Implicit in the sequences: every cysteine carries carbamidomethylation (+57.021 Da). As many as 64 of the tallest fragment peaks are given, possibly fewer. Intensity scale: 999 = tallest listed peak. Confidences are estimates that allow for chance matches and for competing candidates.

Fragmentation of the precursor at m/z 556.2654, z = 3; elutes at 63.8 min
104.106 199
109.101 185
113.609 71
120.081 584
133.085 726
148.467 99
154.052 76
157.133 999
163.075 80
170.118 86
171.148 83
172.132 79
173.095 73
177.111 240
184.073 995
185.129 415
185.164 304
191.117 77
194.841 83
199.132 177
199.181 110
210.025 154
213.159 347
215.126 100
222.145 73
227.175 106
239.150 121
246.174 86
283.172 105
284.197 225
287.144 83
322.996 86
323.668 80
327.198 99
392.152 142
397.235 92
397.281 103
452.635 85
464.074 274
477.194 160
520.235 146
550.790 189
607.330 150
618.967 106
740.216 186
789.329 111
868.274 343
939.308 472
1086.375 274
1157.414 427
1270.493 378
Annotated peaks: 120.081 (imm. F); 157.133 (a2); 185.129 (b2); 284.197 (b3); 392.152 (y3-H2O); 397.281 (b4); 1270.493 (y11)
Possible identities:
#1 ALVLADAGLCCIDEF | 60%

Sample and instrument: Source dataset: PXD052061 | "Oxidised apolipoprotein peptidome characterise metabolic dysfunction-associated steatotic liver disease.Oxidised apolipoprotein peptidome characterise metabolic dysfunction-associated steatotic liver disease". The sample was prepared from Homo sapiens. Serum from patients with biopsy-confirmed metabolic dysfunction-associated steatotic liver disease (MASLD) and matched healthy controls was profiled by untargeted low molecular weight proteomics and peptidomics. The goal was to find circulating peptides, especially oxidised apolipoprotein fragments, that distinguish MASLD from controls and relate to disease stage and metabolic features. Sample details: material: serum. The experiment did not involve protease digestion of the sample. The mass spectrometer was Q Exactive.